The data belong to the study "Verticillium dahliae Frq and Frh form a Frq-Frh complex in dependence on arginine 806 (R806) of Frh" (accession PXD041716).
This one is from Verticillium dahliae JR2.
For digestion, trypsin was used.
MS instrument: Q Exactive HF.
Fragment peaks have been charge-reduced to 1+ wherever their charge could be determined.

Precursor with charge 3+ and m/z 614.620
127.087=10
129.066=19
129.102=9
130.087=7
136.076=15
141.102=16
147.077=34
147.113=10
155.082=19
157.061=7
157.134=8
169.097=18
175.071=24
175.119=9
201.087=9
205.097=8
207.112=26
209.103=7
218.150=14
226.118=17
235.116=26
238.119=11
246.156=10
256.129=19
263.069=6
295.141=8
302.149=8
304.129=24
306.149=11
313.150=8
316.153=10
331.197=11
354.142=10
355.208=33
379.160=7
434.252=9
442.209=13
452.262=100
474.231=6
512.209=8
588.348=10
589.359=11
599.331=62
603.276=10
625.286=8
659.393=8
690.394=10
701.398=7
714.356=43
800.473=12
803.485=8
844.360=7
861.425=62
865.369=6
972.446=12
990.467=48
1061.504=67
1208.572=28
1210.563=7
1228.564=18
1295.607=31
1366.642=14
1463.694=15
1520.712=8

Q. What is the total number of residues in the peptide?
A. 17 residues long.

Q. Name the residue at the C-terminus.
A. Lysine, i.e. K.

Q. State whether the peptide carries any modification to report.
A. No modifications to list.

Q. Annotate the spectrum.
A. 127.087 -> int GP-CO, 129.102 -> y1-H2O, 130.087 -> y1-NH3, 141.102 -> int PA-CO, 147.077 -> a2, 147.113 -> y1, 155.082 -> int GP, 157.061 -> b2-H2O, 169.097 -> int PA, 175.071 -> b2, 201.087 -> int AE, 205.097 -> int FG, 209.103 -> int HA, 218.150 -> y2, 226.118 -> int GPA, 238.119 -> int PAS-H2O, 256.129 -> int PAS, 302.149 -> int FGP, 304.129 -> b3-H2O, 313.150 -> int GPAS, 355.208 -> y3, 379.160 -> b4, 434.252 -> y4-H2O, 452.262 -> y4, 474.231 -> int PASFA, 599.331 -> y5, 603.276 -> int PASFAE, 714.356 -> y6, 861.425 -> y7, 990.467 -> y8, 1061.504 -> y9, 1208.572 -> y10, 1295.607 -> y11, 1366.642 -> y12, 1463.694 -> y13, 1520.712 -> y14

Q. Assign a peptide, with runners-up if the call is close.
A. SSFGPASFAEFDFPHAK 99%

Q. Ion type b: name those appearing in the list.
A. b2 and b4.

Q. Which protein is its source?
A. NADP-dependent oxidoreductase domain-containing protein (BJF96_g1088, A0A2J8CTC6), residues 217 to 233.

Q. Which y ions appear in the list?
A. y1, y2, y3, y4, y5, y6, y7, y8, y9, y10, y11, y12, y13 and y14.